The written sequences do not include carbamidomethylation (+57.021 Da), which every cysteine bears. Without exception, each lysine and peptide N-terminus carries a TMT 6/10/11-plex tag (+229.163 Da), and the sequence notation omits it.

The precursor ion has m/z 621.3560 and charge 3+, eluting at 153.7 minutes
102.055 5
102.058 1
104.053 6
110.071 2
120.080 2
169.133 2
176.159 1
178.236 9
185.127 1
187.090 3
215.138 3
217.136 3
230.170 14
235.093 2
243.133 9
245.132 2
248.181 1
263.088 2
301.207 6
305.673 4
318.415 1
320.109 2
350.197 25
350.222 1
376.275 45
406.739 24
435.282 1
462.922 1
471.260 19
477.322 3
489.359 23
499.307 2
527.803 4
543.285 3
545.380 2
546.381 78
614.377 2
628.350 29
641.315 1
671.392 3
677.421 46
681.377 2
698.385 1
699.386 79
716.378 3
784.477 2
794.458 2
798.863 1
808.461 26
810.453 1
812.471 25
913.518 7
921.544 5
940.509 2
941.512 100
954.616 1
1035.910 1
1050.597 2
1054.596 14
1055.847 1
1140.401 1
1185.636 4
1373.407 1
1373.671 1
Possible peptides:
* APTEALEIMMGLK (prob. 99%)
Monoisotopic mass: 1861.0459 Da
Matched intensity: 81%
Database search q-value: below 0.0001
Protein: Microtubule-associated protein (MAP4, A0ABI8AQJ9)
Observed mass: 1861.046 Da
Peak annotations:
941.512  b7
699.386  b5
546.381  y3
677.421  y4
376.275  y1
628.350  b4
808.461  y5
812.471  b6
489.359  y2
1054.596  b8
230.170  whole tag
243.133  internal LE
913.518  a7
301.207  b1
104.053  Imm-M
102.055  Imm-E
921.544  y6
1185.636  b9
217.136  internal IM-CO
215.138  internal LE-CO
671.392  a5
681.377  b5-H2O
320.109  internal MMG
1050.597  y7
235.093  internal MM-CO
784.477  a6
499.307  b3
794.458  b6-H2O
245.132  internal IM
263.088  internal MM
641.315  internal PTEALE
185.127  internal AL

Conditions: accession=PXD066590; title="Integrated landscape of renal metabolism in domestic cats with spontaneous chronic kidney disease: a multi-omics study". The sample was taken from Felis catus. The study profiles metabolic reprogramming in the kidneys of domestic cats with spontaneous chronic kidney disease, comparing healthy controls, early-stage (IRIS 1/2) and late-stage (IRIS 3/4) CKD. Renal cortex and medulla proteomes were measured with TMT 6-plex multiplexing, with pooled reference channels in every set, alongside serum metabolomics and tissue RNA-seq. Sample details: material: kidney medulla. The proteins underwent trypsin digestion. MS used: Orbitrap Fusion Lumos.